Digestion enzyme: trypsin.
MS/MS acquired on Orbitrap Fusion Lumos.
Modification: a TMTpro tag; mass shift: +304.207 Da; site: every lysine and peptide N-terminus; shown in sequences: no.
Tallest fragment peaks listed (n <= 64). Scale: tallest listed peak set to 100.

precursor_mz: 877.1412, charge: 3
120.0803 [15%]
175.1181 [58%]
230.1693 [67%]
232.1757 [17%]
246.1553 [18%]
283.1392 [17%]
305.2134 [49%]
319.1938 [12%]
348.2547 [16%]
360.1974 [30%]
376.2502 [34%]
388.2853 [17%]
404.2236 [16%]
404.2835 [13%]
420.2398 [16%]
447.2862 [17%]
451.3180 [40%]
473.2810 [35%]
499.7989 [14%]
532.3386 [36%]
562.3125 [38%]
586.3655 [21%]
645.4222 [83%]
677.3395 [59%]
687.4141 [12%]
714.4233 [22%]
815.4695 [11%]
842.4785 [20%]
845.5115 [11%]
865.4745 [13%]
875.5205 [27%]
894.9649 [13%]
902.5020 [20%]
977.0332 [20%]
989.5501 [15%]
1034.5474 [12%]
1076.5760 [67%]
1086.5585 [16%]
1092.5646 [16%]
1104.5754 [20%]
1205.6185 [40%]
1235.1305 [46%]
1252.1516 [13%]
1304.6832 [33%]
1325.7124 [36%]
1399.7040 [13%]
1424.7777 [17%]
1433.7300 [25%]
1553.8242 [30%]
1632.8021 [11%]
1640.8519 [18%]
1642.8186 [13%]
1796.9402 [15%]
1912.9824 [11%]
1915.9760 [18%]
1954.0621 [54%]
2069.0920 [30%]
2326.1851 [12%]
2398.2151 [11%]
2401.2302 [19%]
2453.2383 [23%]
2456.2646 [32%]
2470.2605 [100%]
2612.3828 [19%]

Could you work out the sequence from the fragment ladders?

With m/z 877.1412 and charge 3+, the precursor has a neutral mass of 2628.402 Da.

Beginning at water plus a proton (19.018), read the y ions from the C-terminus:
y1 175.1181: +156.1003 = R
y2 246.1553: +71.0372 = A
y3 360.1974: +114.0421 = N
y4 473.2810: +113.0836 = L/I
y5 586.3655: +113.0845 = L/I
y6 714.4233: +128.0578 = Q
y7 842.4785: +128.0552 = Q
y8 989.5501: +147.0716 = F
y9 1076.5760: +87.0259 = S
y10 1205.6185: +129.0425 = E
y11 1304.6832: +99.0647 = V
y12 1433.7300: +129.0468 = E
MH+ exceeds the last y ion by 1195.68, corresponding to a gap (residues unknown)

b series, read from the N-terminus, beginning at a proton (1.007):
b1 376.2502: +375.2429 = A with the terminal +304.21
b2 447.2862: +71.0360 = A
b3 562.3125: +115.0263 = D
b4 677.3395: +115.0270 = D
b? 1325.7124: +648.3729 = a gap (residues unknown)
b? 1424.7777: +99.0653 = V
b? 1553.8242: +129.0465 = E
b? 1640.8519: +87.0277 = S
b? 1915.9760: +275.1241 = possibly F + Q

Across the two ladders, b 677.3395 to the complement of y 1433.7300: 519.35 = possibly K(+304.21) + S

Reading, N- to C-terminus: AADD<519.35>EVESFQQLLNAR (unresolved stretches are given as masses). L is written for L/I.

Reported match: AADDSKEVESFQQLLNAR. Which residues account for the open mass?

519.35: SK[+304.2071], 519.334 by calculation
The whole peptide comes to 2628.400 Da, against 2628.402 measured.

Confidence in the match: 99%
Marked peaks: immonium F 120.0803 | y1 175.1181 | y2 246.1553 | whole tag 305.2134 | a1 348.2547 | y3 360.1974 | b1 376.2502 | b2 447.2862 | y4 473.2810 | b3 562.3125 | y5 586.3655 | b4 677.3395 | y6 714.4233 | y7 842.4785 | y14++ 977.0332 | y8 989.5501 | y15++ 1034.5474 | y9 1076.5760 | y10 1205.6185 | y11 1304.6832 | b7 1325.7124 | b8 1424.7777 | y12 1433.7300 | b9 1553.8242 | b10 1640.8519 | b12 1915.9760